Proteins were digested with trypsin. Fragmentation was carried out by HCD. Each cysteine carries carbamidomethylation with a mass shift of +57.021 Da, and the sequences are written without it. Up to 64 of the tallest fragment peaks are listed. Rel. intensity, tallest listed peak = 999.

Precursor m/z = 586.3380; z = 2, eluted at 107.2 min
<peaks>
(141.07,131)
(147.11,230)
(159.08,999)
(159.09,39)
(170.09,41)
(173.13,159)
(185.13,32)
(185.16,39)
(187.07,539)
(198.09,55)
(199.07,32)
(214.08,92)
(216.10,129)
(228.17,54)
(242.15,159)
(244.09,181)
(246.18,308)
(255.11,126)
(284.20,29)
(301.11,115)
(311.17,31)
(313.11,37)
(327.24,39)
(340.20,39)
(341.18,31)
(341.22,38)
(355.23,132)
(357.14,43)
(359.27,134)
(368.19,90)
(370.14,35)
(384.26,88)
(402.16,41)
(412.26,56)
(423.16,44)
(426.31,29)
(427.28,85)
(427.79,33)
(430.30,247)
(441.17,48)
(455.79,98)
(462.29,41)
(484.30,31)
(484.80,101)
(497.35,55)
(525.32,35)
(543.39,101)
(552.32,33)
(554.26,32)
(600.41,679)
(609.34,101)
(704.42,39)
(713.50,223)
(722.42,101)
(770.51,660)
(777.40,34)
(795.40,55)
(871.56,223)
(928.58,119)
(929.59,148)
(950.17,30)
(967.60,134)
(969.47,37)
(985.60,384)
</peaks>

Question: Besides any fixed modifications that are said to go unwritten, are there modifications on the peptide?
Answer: Nope.

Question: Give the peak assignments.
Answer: 147.11 (y1 +K) | 246.18 (y2 +V) | 359.27 (y3 +I) | 430.30 (y4 +A) | 543.39 (y5 +L) | 600.41 (y6 +G) | 713.50 (y7 +L) | 770.51 (y8 +G) | 871.56 (y9 +T) | 928.58 (y10 +G) | 985.60 (y11 +G) | 187.07 (b2 +DA) | 244.09 (b3 +G) | 301.11 (b4 +G) | 402.16 (b5 +T) | 228.17 (y2-H2O) | 427.28 (y9-H2O 2+) | 455.79 (y10-H2O 2+) | 967.60 (y11-H2O) | 484.30 (y11-H2O 2+) | 441.17 (b6-H2O) | 554.26 (b7-H2O) | 795.40 (b10-H2O) | 159.08 (a2) | 216.10 (a3) | 185.13 (internal LA) | 242.15 (internal GLA) | 284.20 (internal LGL) | 341.22 (internal GLGL) | 355.23 (internal LGLA)

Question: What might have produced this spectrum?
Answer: DAGGTGLGLAIVK (0.99)

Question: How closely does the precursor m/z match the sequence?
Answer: Using the theoretical m/z of 586.3377, one obtains an error of +0.5 ppm.